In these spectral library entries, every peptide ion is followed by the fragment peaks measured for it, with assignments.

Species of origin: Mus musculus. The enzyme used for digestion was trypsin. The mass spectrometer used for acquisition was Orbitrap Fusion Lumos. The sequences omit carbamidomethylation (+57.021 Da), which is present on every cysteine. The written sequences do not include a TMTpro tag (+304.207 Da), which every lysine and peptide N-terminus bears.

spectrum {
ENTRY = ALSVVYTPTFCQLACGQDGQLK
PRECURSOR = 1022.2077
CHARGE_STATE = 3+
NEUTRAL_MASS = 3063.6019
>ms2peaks
110.071 (27)
111.976 (4)
113.613 (4)
116.571 (5)
118.093 (5)
120.080 (30) imm F
125.495 (4)
136.075 (34) imm Y
138.055 (9)
138.058 (6)
141.670 (6)
158.092 (6)
159.091 (9)
159.487 (6)
169.097 (15)
171.112 (10) int TP-28
175.118 (25)
176.652 (6)
179.642 (6)
181.097 (21) int TP-18
181.579 (15)
182.967 (5)
185.092 (11)
194.219 (7)
199.107 (13) int TP
201.122 (8) int LS
202.958 (7)
211.144 (8)
211.611 (7)
222.477 (6)
226.118 (10)
230.170 (71)
232.176 (10)
240.134 (6)
241.081 (6)
268.084 (6)
270.108 (8)
289.096 (11) int CQ
294.182 (7)
302.998 (6)
305.214 (53) whole tag
323.224 (40)
328.165 (21)
335.172 (7)
348.256 (9) a(1)
362.235 (13)
376.251 (20) b(1)
388.287 (10)
390.302 (8)
399.223 (8)
405.982 (7)
418.298 (21)
420.242 (10)
433.272 (8)
451.319 (100) y(1)
489.335 (24) b(2)
503.261 (14)
506.206 (8) int PTFC
519.344 (9)
539.312 (9)
548.374 (11) a(3)
558.356 (12) b(3)-18
564.313 (22)
564.403 (26) y(2)
576.367 (45) b(3)
601.356 (8)
620.793 (7)
647.442 (20) a(4)
657.427 (20) b(4)-18
675.435 (93) b(4)
715.395 (8)
774.503 (85) b(5)
864.510 (10) y(5)
896.231 (9)
903.533 (9)
937.563 (42) b(6)
1025.572 (10)
1028.506 (7)
1038.614 (23) b(7)
1049.587 (8) y(7)
1102.625 (12)
1335.642 (8)
}
Reliability: 99%

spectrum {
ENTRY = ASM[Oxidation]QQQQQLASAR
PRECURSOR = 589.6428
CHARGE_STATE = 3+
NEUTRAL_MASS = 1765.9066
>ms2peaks
110.071 (18)
116.070 (3)
136.075 (3)
146.092 (5)
153.066 (7)
158.092 (9) y(1)-17
159.076 (3) int AS
175.119 (35) y(1)
187.144 (5)
195.076 (3)
196.144 (6)
197.128 (7)
211.119 (4)
212.103 (5)
214.155 (6) int QL-28
226.082 (5)
229.129 (6) y(2)-17
230.170 (16)
239.113 (13)
240.098 (22)
242.150 (4) int QL
243.108 (5)
246.156 (5) y(2)
257.124 (9) int QQ
264.658 (6)
272.170 (10)
274.187 (7)
282.177 (11)
296.657 (13)
305.214 (17) whole tag
316.161 (7) y(3)-17
328.688 (11)
333.188 (15) y(3)
337.693 (11)
348.257 (9) a(1)
351.129 (9)
368.156 (12)
376.251 (37) b(1)
384.203 (9)
388.288 (7)
393.209 (5)
404.225 (28) y(4)
417.245 (5)
427.296 (4)
435.288 (5) a(2)
439.720 (3)
445.272 (32) b(2)-18
451.319 (22)
461.304 (9)
462.162 (3)
463.283 (42) b(2)
475.319 (3)
517.309 (24) y(5)
518.325 (7)
532.273 (3)
544.339 (4)
546.320 (11) b(3)-64
562.347 (7)
580.362 (9)
592.308 (4) b(3)-18
610.318 (30) b(3)
627.352 (3) y(6)-18
628.339 (8) y(6)-17
633.319 (4)
645.367 (24) y(6)
646.382 (5)
656.318 (3)
660.312 (3)
674.378 (9) b(4)-64
690.408 (12)
709.403 (3)
738.377 (15) b(4)
745.364 (14)
755.414 (6) y(7)-18
756.398 (10) y(7)-17
773.426 (30) y(7)
802.437 (4) b(5)-64
838.444 (5)
849.396 (5)
866.434 (9) b(5)
883.470 (4) y(8)-18
884.457 (11) y(8)-17
901.483 (27) y(8)
923.594 (3)
924.426 (4)
924.594 (6)
936.425 (10)
939.491 (3)
994.492 (7) b(6)
999.614 (4)
1004.522 (9)
1012.514 (5) y(9)-17
1021.543 (100)
1029.542 (6) y(9)
1048.532 (3)
1079.546 (7)
1079.716 (10)
1106.519 (4)
1177.586 (9)
1177.662 (25)
}
Reliability: 99%

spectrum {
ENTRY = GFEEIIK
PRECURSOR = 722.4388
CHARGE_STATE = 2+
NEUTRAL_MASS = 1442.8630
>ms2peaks
110.069 (1)
110.071 (15)
111.478 (1)
116.863 (1)
119.077 (1)
120.081 (14) imm F
124.683 (1)
136.075 (7)
138.794 (1)
150.099 (1)
151.584 (2)
155.462 (1)
159.091 (2)
161.048 (2)
163.237 (2)
167.082 (2)
172.107 (1)
173.149 (6)
175.119 (8)
175.156 (3)
178.166 (2)
181.589 (2)
185.128 (2)
186.924 (2)
187.143 (2)
198.205 (2)
224.138 (2)
230.113 (3)
230.170 (42)
232.176 (8)
238.813 (2)
244.212 (2)
248.193 (2)
259.092 (3)
261.160 (2)
279.178 (3)
294.157 (2)
304.211 (2)
305.214 (30) whole tag
310.140 (2)
323.224 (6)
325.187 (3)
348.256 (9)
362.236 (11) b(1)
376.251 (36)
388.288 (9)
406.161 (5) int FEE
409.286 (3)
418.298 (3)
421.037 (2)
424.287 (2)
451.320 (55) y(1)
452.282 (8)
459.226 (2)
461.341 (3)
463.181 (2)
481.308 (9) a(2)
489.335 (25)
508.341 (26)
509.304 (12) b(2)
532.342 (2)
548.372 (3)
564.403 (27) y(2)
571.359 (2)
599.350 (12)
608.408 (3)
610.351 (5) a(3)
623.369 (8)
636.403 (20)
638.346 (22) b(3)
677.487 (14) y(3)
694.405 (11)
697.360 (5)
739.393 (11) a(4)
749.488 (4)
750.490 (8)
767.389 (68) b(4)
806.530 (10) y(4)
807.487 (4)
821.528 (2)
852.477 (13) a(5)
880.472 (40) b(5)
884.108 (2)
935.563 (5) y(5)
936.554 (9)
954.557 (4)
955.561 (5)
965.566 (3) a(6)
993.557 (22) b(6)
1011.565 (3)
1018.541 (3)
1068.641 (4)
1082.640 (3) y(6)
1139.663 (7)
1214.707 (7)
1270.733 (5)
1283.737 (24)
1287.750 (100)
}
Reliability: 99%